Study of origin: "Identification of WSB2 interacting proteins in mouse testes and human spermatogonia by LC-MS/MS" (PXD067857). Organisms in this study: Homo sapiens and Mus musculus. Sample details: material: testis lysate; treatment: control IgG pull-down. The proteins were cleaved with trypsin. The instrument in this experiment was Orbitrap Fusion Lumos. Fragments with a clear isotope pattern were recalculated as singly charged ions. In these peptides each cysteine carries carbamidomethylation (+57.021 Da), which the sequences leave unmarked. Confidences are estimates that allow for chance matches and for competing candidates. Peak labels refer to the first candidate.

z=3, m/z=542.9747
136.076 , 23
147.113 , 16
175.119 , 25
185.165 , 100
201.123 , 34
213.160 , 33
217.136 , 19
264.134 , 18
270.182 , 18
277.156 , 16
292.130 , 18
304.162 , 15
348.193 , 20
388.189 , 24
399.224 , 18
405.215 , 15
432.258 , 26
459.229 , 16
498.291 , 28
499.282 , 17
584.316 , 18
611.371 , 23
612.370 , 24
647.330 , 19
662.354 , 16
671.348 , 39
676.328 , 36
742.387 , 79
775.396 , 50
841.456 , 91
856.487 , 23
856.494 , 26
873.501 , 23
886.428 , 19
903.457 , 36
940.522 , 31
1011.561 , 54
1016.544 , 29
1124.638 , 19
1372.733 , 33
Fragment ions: y(1) = 147.113, y(3) = 432.258, y(5) = 676.328, y(6) = 775.396, y(7) = 903.457, y(8) = 1016.544, b(2) = 270.182, b(3) = 399.224, b(4) = 498.291, b(5) = 611.371, y(7)-NH3 = 886.428
Assignment: LK(+27.99)EVLLQVEDERK
Confidence: 65%
Runners-up: (+27.99)-LKEVLLQVEDERK, 20%
Same sequence; the site is what is uncertain.
Species: Mus musculus